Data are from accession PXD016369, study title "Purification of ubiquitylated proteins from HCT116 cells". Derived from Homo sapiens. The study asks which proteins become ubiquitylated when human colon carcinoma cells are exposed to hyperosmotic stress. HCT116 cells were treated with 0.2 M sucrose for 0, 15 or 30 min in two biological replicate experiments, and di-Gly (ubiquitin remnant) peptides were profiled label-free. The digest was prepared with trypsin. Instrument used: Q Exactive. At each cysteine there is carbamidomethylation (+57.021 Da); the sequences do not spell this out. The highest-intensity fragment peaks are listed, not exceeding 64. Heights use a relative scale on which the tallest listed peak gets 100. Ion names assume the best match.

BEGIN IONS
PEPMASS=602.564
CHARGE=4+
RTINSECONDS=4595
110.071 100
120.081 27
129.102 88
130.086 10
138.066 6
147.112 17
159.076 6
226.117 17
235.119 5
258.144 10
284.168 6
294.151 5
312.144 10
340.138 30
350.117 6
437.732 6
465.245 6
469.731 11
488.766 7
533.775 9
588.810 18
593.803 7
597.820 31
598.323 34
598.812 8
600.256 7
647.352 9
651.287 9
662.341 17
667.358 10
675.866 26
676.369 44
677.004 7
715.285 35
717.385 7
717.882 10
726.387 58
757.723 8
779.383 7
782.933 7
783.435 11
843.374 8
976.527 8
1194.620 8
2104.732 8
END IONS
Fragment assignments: 110.071 [imm(H)], 129.102 [y1-H2O], 726.387 [y14^2], 715.285 [b5], 598.323 [y11^2+i], 597.820 [y11^2], 340.138 [b2], 120.081 [imm(F)], 675.866 [y13^2], 588.810 [y11-H2O^2], 147.112 [y1], 783.435 [y15^2+i], 469.731 [b7-H2O^2], 717.882 [y14-NH3^2], 312.144 [a2], 130.086 [y1-NH3], 667.358 [y13-NH3^2], 258.144 [TGV internal], 647.352 [y12^2], 651.287 [b5-CH4SO], 1194.620 [y11], 976.527 [y9], 843.374 [b6], 779.383 [b6-CH4SO], 717.385 [y14-H2O^2], 600.256 [b4], 782.933 [y15^2], 488.766 [y9^2], 350.117 [W[Oxidation]M[Oxidation] internal], 284.168 [y2], 159.076 [TG internal], 235.119 [PH internal]
Best candidate: HW[Oxidation]M[Oxidation]LDKLTGVFAPRPSTGPHK
Certainty: favoured
Also possible: H[Oxidation]WM[Oxidation]LDKLTGVFAPRPSTGPHK (outside chance)
The peaks do not settle the modification site.